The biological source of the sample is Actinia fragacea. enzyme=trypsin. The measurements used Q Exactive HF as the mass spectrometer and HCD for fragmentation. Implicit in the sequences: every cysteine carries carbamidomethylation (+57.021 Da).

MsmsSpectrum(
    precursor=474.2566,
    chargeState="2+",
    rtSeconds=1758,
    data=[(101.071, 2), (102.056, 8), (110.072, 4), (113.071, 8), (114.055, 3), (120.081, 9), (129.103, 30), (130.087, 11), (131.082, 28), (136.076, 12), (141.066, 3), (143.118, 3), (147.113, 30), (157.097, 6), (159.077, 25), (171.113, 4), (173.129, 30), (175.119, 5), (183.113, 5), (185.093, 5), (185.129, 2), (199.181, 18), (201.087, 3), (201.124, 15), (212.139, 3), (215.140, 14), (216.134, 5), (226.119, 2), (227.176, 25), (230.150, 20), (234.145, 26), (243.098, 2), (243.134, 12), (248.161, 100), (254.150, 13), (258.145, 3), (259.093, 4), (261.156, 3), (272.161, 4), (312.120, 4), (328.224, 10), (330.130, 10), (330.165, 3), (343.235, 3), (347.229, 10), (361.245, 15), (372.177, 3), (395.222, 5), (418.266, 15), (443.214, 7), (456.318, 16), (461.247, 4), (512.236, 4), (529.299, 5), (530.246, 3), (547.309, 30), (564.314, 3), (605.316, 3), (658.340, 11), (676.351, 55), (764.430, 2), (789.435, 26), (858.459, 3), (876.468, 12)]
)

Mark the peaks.
102.056 (immonium E) | 129.103 (y1-H2O) | 130.087 (y1-NH3) | 131.082 (a2) | 141.066 (b2-H2O) | 147.113 (y1) | 159.077 (b2) | 185.129 (internal AL) | 201.087 (internal EA) | 201.124 (y4-NH3 2+) | 215.140 (internal LE-CO) | 216.134 (y2-H2O) | 234.145 (y2) | 243.134 (internal LE) | 254.150 (b3-H2O) | 259.093 (internal EE) | 272.161 (b3) | 312.120 (internal EEA-H2O) | 330.130 (internal EEA) | 330.165 (y6-NH3 2+) | 347.229 (y3) | 372.177 (internal LEE) | 395.222 (y7 2+) | 418.266 (y4) | 443.214 (internal LEEA) | 512.236 (b5-H2O) | 529.299 (y5-H2O) | 530.246 (b5) | 547.309 (y5) | 658.340 (y6-H2O) | 676.351 (y6) | 789.435 (y7) | 858.459 (y8-H2O) | 876.468 (y8)

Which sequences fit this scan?
ASLEEALSK 99%

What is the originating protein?
Ribosome-binding protein 1-like (LOC116301044, A0A6P8IH09, Actinia tenebrosa), residues 990 to 998.

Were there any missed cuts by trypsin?
There are none.

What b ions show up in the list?
b2, b3 and b5.

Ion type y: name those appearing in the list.
y1, y2, y3, y4, y5, y6, y7 and y8.